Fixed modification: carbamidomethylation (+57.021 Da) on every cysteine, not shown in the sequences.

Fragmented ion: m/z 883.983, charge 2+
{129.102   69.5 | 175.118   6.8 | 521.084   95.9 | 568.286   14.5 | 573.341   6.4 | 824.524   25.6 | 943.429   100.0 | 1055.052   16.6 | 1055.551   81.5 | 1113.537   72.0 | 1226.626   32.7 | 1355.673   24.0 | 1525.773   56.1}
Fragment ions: y1+ +R 175.12, y4+ +MVY 568.29, y7+ +PYD 943.43, y9+ +GL 1113.54, y10+ +L 1226.63, y11+ +E 1355.67, y13+ +GL 1525.77, b8+ 824.52
Potential peptides:
#1 KIGLELGLPYDMVYR | 0.50
#2 KLGLELGLPYDMVYR | 0.50

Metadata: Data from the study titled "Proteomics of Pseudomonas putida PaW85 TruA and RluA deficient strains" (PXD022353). The sample under study is from Pseudomonas putida KT2440. Sample conditions: strain: PaW85 (KT2440 isogenic); material: whole cells; genotype: wild type; medium: M9 glucose + casamino acids; time: mid-log phase. The protein sample was treated with trypsin for digestion. These spectra were measured on LTQ Orbitrap XL.